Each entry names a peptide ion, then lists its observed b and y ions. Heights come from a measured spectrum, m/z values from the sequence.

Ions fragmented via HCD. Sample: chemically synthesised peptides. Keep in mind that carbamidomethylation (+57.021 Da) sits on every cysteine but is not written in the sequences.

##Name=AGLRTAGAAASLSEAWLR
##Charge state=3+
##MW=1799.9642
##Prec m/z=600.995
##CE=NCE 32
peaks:
129.066;1.2 [b2]  175.119;17.0 [y1]  242.150;2.2 [b3]  288.203;6.7 [y2]  314.182;1.3 [b7++]  349.701;10.7 [b8++]
381.201;1.0 [y6++]  385.219;15.9 [b9++]  420.738;9.0 [b10++]  464.254;5.9 [b11++]  474.282;14.6 [y3]  545.319;33.2 [y4]
564.312;1.5 [b13++]  570.336;1.7 [b6]  627.357;6.6 [b7]  674.362;27.0 [y5]  698.394;43.9 [b8]  761.394;100.0 [y6]
769.432;41.6 [b9]  840.469;24.4 [b10]  874.478;23.1 [y7]  927.501;19.5 [b11]  961.510;26.0 [y8]  1032.547;6.4 [y9]
//

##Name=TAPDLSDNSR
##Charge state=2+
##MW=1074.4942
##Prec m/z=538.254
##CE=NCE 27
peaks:
173.092;5.5 [b2]  175.119;0.4 [y1]  262.151;0.3 [y2]  376.194;1.2 [y3]  452.212;100.0 [y8++]  487.731;2.2 [y9++]
491.221;1.2 [y4]  498.256;0.7 [b5]  578.253;4.8 [y5]  691.337;4.2 [y6]  806.364;2.7 [y7]  814.358;6.8 [b8]
903.417;9.2 [y8]
//

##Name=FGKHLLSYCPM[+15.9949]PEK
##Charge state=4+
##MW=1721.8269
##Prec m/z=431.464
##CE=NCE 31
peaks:
147.113;27.8 [y1]  187.108;4.9 [y3++]  205.097;4.6 [b2]  235.629;2.4 [b4++]  276.155;13.1 [y2]  292.171;4.4 [b5++]
309.152;19.2 [y5++]  333.192;1.4 [b3]  348.713;5.7 [b6++]  373.208;100.0 [y3]  392.229;9.4 [b7++]  470.251;5.2 [b4]
473.761;31.7 [b8++]  520.244;7.1 [y4]  553.776;45.9 [b9++]  583.335;13.2 [b5]  602.303;1.7 [b10++]  617.296;22.0 [y5]
696.419;9.1 [b6]  777.327;1.8 [y6]  783.451;9.0 [b7]  946.515;4.7 [b8]  1106.545;1.2 [b9]
//

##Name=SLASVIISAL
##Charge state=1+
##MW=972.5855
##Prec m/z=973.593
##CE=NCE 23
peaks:
458.261;24.2 [b5]  516.339;17.5 [y5]  571.345;70.9 [b6]  684.429;40.6 [b7]  771.461;18.3 [b8]  842.498;100.0 [b9]
//

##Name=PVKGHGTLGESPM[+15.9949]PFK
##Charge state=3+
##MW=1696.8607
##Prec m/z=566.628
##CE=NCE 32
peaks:
147.113;35.7 [y1]  197.128;45.4 [b2]  260.156;10.8 [b5++]  288.666;11.5 [b6++]  294.181;10.6 [y2]  318.165;19.8 [y5++]
339.190;70.3 [b7++]  361.681;5.0 [y6++]  382.245;18.4 [b4]  391.234;100.0 [y3]  395.732;50.2 [b8++]  424.243;16.4 [b9++]
488.764;30.2 [b10++]  519.304;13.2 [b5]  532.280;37.5 [b11++]  538.269;8.8 [y4]  576.325;15.1 [b6]  580.807;8.5 [b12++]
635.322;57.7 [y5]  654.324;20.2 [b13++]  658.819;5.3 [y12++]  677.373;18.1 [b7]  687.330;13.8 [y13++]  722.354;44.4 [y6]
751.377;51.1 [y14++]  776.385;4.6 [b15++]  790.457;5.7 [b8]  800.911;28.4 [y15++]  847.478;5.7 [b9]  851.397;17.2 [y7]
908.418;83.6 [y8]  976.521;8.3 [b10]  1021.502;19.0 [y9]  1063.553;4.6 [b11]  1179.571;6.8 [y11]
//

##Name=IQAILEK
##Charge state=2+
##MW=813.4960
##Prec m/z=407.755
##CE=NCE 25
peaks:
147.113;5.7 [y1]  242.150;31.4 [b2]  251.665;0.3 [y4++]  276.155;8.9 [y2]  313.187;8.3 [b3]  351.213;4.3 [y6++]
389.239;14.3 [y3]  426.271;2.9 [b4]  502.324;8.5 [y4]  539.355;0.5 [b5]  573.361;100.0 [y5]  668.398;0.3 [b6]
701.419;43.6 [y6]
//

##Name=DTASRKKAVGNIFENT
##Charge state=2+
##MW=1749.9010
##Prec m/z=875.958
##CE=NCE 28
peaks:
120.066;2.0 [y1]  217.082;5.1 [b2]  234.108;7.9 [y2]  510.219;6.9 [y4]  531.252;5.8 [b5]  564.810;8.5 [b11++]
621.352;44.9 [b12++]  659.347;10.8 [b6]  694.886;66.8 [b13++]  759.407;100.0 [b14++]  767.920;6.6 [y14++]  787.442;20.5 [b7]
794.368;5.2 [y7]  816.429;93.6 [b15++]  818.444;33.9 [y15++]  893.436;4.9 [y8]  957.548;31.2 [b9]  964.473;5.9 [y9]
1014.569;6.4 [b10]  1092.568;4.7 [y10]  1128.612;7.7 [b11]  1241.696;11.8 [b12]
//

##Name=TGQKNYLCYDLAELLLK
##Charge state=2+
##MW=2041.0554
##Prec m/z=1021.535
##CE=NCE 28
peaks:
147.113;34.5 [y1]  159.076;15.1 [b2]  260.197;85.6 [y2]  287.135;75.7 [b3]  373.281;54.8 [y3]  415.230;43.6 [b4]
486.365;54.2 [y4]  529.273;82.9 [b5]  615.408;32.0 [y5]  622.274;15.6 [b10++]  678.816;18.5 [b11++]  686.445;28.6 [y6]
692.336;94.7 [b6]  714.335;24.3 [b12++]  778.856;97.8 [b13++]  799.529;45.0 [y7]  805.420;90.7 [b7]  814.424;1.5 [y13++]
835.398;63.5 [b14++]  878.471;77.1 [y14++]  891.940;25.3 [b15++]  914.556;35.1 [y8]  942.500;23.8 [y15++]  965.451;29.7 [b8]
971.011;14.2 [y16++]  1077.619;47.3 [y9]  1128.514;15.3 [b9]  1237.650;100.0 [y10]  1243.541;21.9 [b10]  1350.734;75.7 [y11]
1356.625;10.5 [b11]  1427.662;8.8 [b12]  1513.797;39.7 [y12]  1556.705;14.5 [b13]  1627.840;56.2 [y13]  1669.789;8.2 [b14]
1755.935;5.3 [y14]
//

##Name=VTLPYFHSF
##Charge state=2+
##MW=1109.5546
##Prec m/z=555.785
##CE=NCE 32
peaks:
166.086;6.0 [y1]  201.123;32.6 [b2]  253.118;5.0 [y2]  314.207;0.5 [b3]  390.177;41.5 [y3]  399.184;50.2 [y6++]
411.260;0.5 [b4]  455.727;7.8 [y7++]  537.246;19.9 [y4]  700.309;15.6 [y5]  797.362;100.0 [y6]  910.446;21.1 [y7]
945.483;0.5 [b8]  1011.493;7.1 [y8]
//